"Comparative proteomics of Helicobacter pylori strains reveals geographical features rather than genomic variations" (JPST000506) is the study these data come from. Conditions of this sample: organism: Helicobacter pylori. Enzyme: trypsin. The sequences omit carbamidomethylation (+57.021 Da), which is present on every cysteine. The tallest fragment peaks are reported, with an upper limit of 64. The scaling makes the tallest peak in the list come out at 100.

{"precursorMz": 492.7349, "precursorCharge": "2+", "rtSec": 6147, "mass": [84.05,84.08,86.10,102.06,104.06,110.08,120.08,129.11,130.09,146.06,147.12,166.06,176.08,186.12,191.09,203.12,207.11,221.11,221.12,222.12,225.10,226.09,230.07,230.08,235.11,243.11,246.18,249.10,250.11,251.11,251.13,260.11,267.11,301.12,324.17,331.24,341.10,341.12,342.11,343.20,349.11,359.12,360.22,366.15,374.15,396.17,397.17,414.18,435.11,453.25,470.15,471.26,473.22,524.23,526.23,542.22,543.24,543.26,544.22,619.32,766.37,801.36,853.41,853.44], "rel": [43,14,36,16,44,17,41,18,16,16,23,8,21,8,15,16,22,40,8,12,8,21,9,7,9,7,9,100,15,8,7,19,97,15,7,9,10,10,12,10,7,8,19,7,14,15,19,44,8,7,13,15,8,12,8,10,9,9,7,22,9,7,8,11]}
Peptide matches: {"MSFMQNVK": 0.90}
Mods: none
Monoisotopic mass: 983.4569 Da
Precursor mass error: -1.6 ppm
Share of listed intensity explained: 8%
Protein: Phosphoglycerate kinase (pgk, P56154)
Protein positions: 5-12
Species: Helicobacter pylori
What each peak is: 191.09 -> a2, 246.18 -> y2, 343.20 -> y3-NH3, 360.22 -> y3, 471.26 -> y4-NH3, 619.32 -> y5